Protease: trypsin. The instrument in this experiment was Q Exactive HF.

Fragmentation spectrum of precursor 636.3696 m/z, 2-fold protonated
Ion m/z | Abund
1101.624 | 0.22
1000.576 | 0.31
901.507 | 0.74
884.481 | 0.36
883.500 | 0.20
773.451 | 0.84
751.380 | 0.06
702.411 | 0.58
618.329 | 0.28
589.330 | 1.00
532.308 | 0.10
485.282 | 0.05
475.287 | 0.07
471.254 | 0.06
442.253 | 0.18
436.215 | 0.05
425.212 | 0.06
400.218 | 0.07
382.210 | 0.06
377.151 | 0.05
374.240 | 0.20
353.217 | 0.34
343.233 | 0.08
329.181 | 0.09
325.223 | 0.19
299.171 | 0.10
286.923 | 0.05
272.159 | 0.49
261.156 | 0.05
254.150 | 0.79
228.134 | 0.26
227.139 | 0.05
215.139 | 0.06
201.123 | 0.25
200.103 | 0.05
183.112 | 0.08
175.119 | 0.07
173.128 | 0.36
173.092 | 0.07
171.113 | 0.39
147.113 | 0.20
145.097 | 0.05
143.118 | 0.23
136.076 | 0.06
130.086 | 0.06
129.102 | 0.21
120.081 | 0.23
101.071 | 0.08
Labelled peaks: 101.07 -> Q immonium; 129.10 -> y1-18; 130.09 -> y1-17; 143.12 -> a2; 145.10 -> internal AT-28; 147.11 -> y1; 171.11 -> b2; 173.09 -> internal AT; 173.13 -> internal TV-28; 183.11 -> internal TV-18; 200.10 -> internal QA; 201.12 -> internal TV; 228.13 -> internal VQ; 254.15 -> b3-18; 272.16 -> b3; 299.17 -> internal VQA; 329.18 -> internal TVQ; 353.22 -> b4-18; 374.24 -> y4; 400.22 -> internal ATVQ; 442.25 -> y10-18^2; 475.29 -> y5; 532.31 -> y6; 589.33 -> y7; 702.41 -> y8; 773.45 -> y9; 883.50 -> y10-18; 884.48 -> y10-17; 901.51 -> y10; 1000.58 -> y11; 1101.62 -> y12
ID: VATVQAIGGTGGLK (high, 99%)
Bonds covered: 10 of 13; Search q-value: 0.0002; Precursor neutral mass: 1270.725 Da; Residues the ladder does not order: V1-A2, G11-L13